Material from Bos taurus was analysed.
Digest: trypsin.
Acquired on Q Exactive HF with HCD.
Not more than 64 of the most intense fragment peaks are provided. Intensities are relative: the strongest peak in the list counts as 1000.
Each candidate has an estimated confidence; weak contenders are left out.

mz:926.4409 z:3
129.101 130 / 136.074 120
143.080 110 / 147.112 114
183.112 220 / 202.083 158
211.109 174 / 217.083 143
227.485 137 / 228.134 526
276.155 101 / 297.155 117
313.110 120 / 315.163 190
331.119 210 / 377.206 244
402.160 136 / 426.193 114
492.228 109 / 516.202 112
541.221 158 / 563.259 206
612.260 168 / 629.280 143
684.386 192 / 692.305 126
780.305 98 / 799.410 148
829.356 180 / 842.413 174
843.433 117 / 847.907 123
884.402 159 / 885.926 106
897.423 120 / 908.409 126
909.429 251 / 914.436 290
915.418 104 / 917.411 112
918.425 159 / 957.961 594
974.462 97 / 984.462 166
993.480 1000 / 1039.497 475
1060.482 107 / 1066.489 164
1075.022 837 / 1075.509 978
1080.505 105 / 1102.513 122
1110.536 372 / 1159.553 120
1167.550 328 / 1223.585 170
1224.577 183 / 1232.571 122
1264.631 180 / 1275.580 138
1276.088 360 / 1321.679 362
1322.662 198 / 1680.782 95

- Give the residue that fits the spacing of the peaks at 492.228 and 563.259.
  The peaks are 71.031 apart, matching alanine (A) with residue mass 71.037.

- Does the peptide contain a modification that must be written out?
  No reportable modification.

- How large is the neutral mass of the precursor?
  Neutral mass: 2776.301 Da; formula: (m/z − 1.00728) × 3.

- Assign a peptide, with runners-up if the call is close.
  LNSENAYASGSSFQGPKPLHEADTEK
Match probability: 99%

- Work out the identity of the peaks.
  147.11 y1 +K; 276.16 y2 +E; 377.21 y3 +T; 492.23 y4 +D; 563.26 y5 +A; 692.31 y6 +E; 829.36 y7 +H; 1039.50 y9 +PL; 1264.63 y11 +PK; 1321.68 y12 +G; 842.41 y15(2+) +SFQ; 885.93 y16(2+) +S; 914.44 y17(2+) +G; 957.96 y18(2+) +S; 993.48 y19(2+) +A; 1075.02 y20(2+) +Y; 1110.54 y21(2+) +A; 1167.55 y22(2+) +N; 1275.58 y24(2+) +SE; 228.13 b2 +LN; 315.16 b3 +S; 629.28 b6 +ENA; 918.43 b18(2+); 129.10 y1-H2O; 984.46 y19-H2O(2+); 1066.49 y20-NH3(2+); 1223.59 y23-NH3(2+); 211.11 b2-NH3; 297.16 b3-H2O; 426.19 b4-H2O; 541.22 b5-NH3; 612.26 b6-NH3; 909.43 b18-H2O(2+); 202.08 internal NS; 402.16 internal SENA; 136.07 imm. Y; 1276.09 y24(2+) isotope

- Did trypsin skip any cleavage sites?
  No missed cleavages.